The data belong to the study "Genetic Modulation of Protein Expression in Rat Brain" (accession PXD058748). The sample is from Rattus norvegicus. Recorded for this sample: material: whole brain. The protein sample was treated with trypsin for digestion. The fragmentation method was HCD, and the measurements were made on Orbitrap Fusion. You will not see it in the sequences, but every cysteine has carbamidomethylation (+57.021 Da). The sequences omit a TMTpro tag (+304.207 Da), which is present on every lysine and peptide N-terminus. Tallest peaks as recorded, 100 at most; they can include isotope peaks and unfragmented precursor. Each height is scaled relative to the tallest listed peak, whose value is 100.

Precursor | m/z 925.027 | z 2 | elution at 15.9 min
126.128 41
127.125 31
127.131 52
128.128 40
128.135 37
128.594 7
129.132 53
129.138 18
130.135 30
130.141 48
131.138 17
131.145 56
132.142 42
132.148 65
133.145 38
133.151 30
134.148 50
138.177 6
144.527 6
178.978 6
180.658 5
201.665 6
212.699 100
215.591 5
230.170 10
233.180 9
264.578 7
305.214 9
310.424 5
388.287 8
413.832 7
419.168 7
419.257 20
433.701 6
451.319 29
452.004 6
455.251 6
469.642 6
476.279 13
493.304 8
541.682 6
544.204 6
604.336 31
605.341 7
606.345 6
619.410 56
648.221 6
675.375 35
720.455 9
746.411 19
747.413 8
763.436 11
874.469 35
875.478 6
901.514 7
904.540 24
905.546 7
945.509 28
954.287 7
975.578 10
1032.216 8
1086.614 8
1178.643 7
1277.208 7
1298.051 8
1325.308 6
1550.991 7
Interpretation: NGQAAQAPSTPAK
Reliability: very strong
Mods: only the fixed ones
Elemental formula: C67[13C]14H135N19[15N]4O25
Calculated mass: 1848.0351 Da
Share of listed intensity explained: 76%
Bonds covered: 10 of 12
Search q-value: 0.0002
Ions assigned: 126.13: reporter ion, 127.13: reporter ion, 127.13: reporter ion, 128.13: reporter ion, 128.14: reporter ion, 129.13: reporter ion, 129.14: reporter ion, 130.14: reporter ion, 130.14: reporter ion, 131.14: reporter ion, 131.15: reporter ion, 132.14: reporter ion, 132.15: reporter ion, 133.15: reporter ion, 133.15: reporter ion, 134.15: reporter ion, 305.21: whole tag, 419.26: b1, 451.32: y1, 476.28: b2, 604.34: b3, 605.34: b3 isotope, 619.41: y3, 675.38: b4, 720.46: y4, 746.41: b5, 747.41: b5 isotope, 874.47: b6, 875.48: b6 isotope, 904.54: y6, 905.55: y6 isotope, 945.51: b7, 975.58: y7, 1086.61: y8-NH3